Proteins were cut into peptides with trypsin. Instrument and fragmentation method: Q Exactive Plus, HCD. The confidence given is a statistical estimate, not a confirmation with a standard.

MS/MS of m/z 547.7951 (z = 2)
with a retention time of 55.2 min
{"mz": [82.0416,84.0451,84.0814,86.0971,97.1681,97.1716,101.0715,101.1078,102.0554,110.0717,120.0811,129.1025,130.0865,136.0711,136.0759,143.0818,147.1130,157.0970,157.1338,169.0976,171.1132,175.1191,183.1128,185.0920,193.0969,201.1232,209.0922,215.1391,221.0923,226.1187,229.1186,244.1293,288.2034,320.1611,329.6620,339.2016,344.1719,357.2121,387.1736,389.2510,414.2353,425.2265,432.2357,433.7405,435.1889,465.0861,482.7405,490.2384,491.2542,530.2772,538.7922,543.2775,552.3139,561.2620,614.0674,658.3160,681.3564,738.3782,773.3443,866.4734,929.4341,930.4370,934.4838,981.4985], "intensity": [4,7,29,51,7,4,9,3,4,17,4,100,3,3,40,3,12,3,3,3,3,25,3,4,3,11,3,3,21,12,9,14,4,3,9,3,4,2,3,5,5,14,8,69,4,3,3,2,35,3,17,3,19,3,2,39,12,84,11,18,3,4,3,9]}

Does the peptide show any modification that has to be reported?
No, none.

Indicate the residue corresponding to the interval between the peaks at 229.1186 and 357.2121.
The gap is 128.0935, which matches lysine (K), residue mass 128.0950.

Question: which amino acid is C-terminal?
R (arginine).

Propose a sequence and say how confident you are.
1. LDKGEYTIR (confidence 0.99)

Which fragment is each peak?
84.0451: imm E-H2O
84.0814: imm K-NH3
86.0971: imm L/I
101.1078: imm K
102.0554: imm E
136.0759: imm Y
175.1191: y1
201.1232: a2
215.1391: TI internal
229.1186: b2
244.1293: DK internal
288.2034: y2
339.2016: b3-H2O
357.2121: b3
389.2510: y3
414.2353: b4
425.2265: y7-NH3++
433.7405: y7++
482.7405: y8-NH3++
491.2542: y8++
538.7922: parent-H2O++
543.2775: b5
552.3139: y4
681.3564: y5
738.3782: y6
866.4734: y7
981.4985: y8

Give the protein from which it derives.
Tripeptidyl-peptidase 2 (TppII, Q9V6K1), residues 996 to 1004.

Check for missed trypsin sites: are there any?
The peptide has 1, after K3.

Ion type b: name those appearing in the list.
b2, b3, b4 and b5.

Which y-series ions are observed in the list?
y1, y2, y3, y4, y5, y6, y7 and y8.